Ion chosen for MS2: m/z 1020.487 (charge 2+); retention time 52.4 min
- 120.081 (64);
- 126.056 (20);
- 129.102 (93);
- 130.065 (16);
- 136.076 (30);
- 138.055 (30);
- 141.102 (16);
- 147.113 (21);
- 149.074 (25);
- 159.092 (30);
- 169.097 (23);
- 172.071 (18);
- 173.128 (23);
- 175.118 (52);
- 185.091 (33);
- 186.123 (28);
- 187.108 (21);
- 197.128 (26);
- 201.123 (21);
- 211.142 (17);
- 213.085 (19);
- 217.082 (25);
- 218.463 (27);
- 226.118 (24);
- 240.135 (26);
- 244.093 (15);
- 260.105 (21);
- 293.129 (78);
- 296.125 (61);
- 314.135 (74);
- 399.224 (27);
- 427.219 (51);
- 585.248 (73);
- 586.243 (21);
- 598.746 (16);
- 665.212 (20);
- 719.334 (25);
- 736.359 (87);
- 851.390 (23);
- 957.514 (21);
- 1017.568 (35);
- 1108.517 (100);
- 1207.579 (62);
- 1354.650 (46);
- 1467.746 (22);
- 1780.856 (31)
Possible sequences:
#1 MQPSEIFVGSIDQGTTSSR - probable
Mods: none
Elemental formula: C85H138N24O32S
Calculated monoisotopic mass: 2038.9630 Da
Share of listed intensity explained: 44%
Bond coverage: 8 of 18
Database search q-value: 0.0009
Labelled peaks: y1 +R = 175.118, y7 = 736.359, y8 +D = 851.390, y11 +GSI = 1108.517, y12 +V = 1207.579, y13 +F = 1354.650, y14 +I = 1467.746, y17 +PSE = 1780.856, b2 +MQ = 260.105, y7-17 = 719.334, internal-PSE-18 = 296.125, internal-PSE = 314.135, internal-PSEI = 427.219, immonium F = 120.081

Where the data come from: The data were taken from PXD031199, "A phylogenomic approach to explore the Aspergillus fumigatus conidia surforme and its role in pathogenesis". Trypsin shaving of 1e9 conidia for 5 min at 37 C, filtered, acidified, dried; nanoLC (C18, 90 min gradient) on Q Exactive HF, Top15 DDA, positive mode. Recorded for this sample: material: conidial surface peptides (trypsin shaving); medium: potato dextrose agar. Protease used: trypsin. Acquired on Q Exactive HF.